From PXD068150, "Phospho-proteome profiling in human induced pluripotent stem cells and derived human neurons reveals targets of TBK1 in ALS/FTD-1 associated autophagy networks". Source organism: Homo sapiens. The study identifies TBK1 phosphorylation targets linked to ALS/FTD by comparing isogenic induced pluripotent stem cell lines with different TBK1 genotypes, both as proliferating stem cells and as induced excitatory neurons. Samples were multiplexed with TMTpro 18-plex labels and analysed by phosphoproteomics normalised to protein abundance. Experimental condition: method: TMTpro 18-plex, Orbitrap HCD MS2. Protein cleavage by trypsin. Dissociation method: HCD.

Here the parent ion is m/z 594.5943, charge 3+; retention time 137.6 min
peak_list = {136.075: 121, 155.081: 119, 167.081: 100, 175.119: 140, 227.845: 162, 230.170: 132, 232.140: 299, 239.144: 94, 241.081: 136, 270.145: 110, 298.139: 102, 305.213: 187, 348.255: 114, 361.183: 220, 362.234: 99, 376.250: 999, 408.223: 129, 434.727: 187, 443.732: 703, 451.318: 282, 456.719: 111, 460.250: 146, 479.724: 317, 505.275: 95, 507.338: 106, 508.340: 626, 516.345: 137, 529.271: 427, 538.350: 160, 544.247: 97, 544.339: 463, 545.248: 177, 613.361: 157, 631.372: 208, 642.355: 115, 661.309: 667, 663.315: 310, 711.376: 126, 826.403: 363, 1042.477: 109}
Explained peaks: 175.12: y1, 232.14: y2, 305.21: cleaved tag, 348.26: a1, 361.18: y3, 376.25: b1, 460.25: y4, 516.35: a3, 529.27: y5-H3PO4, 544.34: b3, 613.36: b4-H2O, 631.37: b4, 642.36: y6-H3PO4
Candidates:
- [TMTpro]-APASEDS[Phospho]LS[Phospho]VEGR, probability 98%
PTMs: a TMTpro tag on the N-terminus, phosphorylation on S7 and phosphorylation on S9; Molecular formula: C61[13C]7H115N17[15N]2O32P2; Precursor mass error: +0.2 ppm; Intensity explained: 39%; Observed mass: 1780.761 Da